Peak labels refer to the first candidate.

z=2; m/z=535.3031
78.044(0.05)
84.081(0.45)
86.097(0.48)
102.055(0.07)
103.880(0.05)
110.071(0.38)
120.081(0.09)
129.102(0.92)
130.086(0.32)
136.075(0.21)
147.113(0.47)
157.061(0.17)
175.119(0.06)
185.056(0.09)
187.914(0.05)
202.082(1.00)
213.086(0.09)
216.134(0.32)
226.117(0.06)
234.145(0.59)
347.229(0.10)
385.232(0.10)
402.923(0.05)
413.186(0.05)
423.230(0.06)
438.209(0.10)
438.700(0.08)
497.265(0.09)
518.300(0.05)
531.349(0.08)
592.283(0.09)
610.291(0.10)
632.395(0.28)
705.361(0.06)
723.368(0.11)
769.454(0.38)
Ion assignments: y1 +K 147.113, y2 +S 234.145, y3 +L 347.229, y5 +AL 531.349, y6 +T 632.395, y7 +H 769.454, y7²⁺ 385.232, b2 +SN 202.082, b4 +VH 438.209, b6 +TA 610.291, y1-H2O 129.102, y1-NH3 130.086, y2-H2O 216.134, b2-NH3 185.056, b6-H2O 592.283, b7-H2O 705.361, imm. K-NH3 84.081, imm. L/I 86.097, imm. H 110.071
Best match: SNVHTALLSK
ID confidence: confident
Modified residues: none
Chemical formula: C46H80N14O15
Precursor mass error: -1.0 ppm
Explained intensity: 82%
Backbone bonds with an ion: 8 of 9
Measured neutral mass: 1068.592 Da
Residues whose order the peaks leave open: S1-N2

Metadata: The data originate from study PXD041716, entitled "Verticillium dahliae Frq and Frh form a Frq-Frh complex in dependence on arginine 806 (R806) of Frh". This sample is of Verticillium dahliae JR2 origin. Experimental condition: strain: JR2; material: mycelium; medium: simulated xylem medium; time: 2 days; extract: GFP pull-down eluate. Digested with trypsin. Data acquired on Q Exactive HF. These are deconvoluted peaks, so an ion of higher charge, the precursor included, can appear at its 1+ m/z.